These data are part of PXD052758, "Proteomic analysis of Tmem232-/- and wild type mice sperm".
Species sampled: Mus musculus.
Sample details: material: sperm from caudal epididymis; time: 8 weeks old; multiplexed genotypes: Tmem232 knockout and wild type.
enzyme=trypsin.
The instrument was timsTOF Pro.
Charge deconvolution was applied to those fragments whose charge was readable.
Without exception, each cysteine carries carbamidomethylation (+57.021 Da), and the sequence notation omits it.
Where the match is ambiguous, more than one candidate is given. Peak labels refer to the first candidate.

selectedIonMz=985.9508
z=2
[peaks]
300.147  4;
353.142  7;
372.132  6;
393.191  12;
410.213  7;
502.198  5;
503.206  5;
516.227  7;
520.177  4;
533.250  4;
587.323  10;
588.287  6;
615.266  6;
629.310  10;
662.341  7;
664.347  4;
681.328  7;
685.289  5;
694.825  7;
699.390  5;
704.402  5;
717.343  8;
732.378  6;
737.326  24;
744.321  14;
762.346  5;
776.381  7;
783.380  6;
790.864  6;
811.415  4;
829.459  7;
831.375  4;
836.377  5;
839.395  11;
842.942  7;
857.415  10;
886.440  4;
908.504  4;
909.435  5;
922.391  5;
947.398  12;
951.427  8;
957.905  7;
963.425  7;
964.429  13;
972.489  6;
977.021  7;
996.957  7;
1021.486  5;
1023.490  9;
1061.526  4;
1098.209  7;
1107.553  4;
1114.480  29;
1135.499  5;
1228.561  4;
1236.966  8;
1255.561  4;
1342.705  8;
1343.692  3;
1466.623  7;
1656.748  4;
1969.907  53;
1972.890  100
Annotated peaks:
393.191: y3
737.326: y6
836.377: y7
951.427: y8
1114.480: y9
502.198: b5
744.321: b7
857.415: b8
1135.499: b10
839.395: b8-H2O
Leading candidate: PMASDLELYDVTENSMR
Match confidence: strong, 90%
Mods: none | Molecular formula: C82H131N21O31S2 | Mass error: +5.5 ppm | Explained intensity: 21% | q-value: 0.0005 | Protein: Collagen alpha-1(XIV) chain (Col14a1, Q80X19) | Termini: one end was not made by the enzyme